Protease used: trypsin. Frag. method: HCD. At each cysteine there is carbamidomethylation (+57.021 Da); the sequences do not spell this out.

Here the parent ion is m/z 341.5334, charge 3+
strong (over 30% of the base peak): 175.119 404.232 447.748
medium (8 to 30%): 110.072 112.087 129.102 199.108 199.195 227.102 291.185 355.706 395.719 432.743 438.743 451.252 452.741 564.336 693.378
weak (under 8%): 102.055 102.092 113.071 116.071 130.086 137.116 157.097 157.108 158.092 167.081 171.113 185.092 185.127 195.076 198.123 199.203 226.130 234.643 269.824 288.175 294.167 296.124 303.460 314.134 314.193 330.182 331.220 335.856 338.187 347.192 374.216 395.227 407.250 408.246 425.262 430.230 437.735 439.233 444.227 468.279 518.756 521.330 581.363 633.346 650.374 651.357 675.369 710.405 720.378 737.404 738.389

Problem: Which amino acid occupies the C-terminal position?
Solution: It is arginine (R).

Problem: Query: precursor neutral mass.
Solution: By the relation M = (m/z − 1.00728) × 3, M is 1021.578 Da.

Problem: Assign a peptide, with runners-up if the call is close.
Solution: KSPEIHRR - very high

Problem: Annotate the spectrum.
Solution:
175.119,y1
331.220,y2
468.279,y3
234.643,y3^2
581.363,y4
291.185,y4^2
710.405,y5
355.706,y5^2
404.232,y6^2
269.824,y6^3
447.748,y7^2
157.097,b3^2
157.108,y1-H2O
158.092,y1-NH3
314.193,y2-NH3
451.252,y3-NH3
226.130,y3-NH3^2
564.336,y4-NH3
693.378,y5-NH3
347.192,y5-NH3^2
395.227,y6-H2O^2
395.719,y6-NH3^2
438.743,y7-H2O^2
439.233,y7-NH3^2
198.123,b2-H2O
199.108,b2-NH3
335.856,p-NH3^3
167.081,internal SP-H2O
185.092,internal SP
227.102,internal PE
294.167,internal HR
296.124,internal SPE-H2O
314.134,internal SPE
407.250,internal IHR
633.346,internal PEIHR
102.055,E immonium
110.072,H immonium
112.087,R-NH3 immonium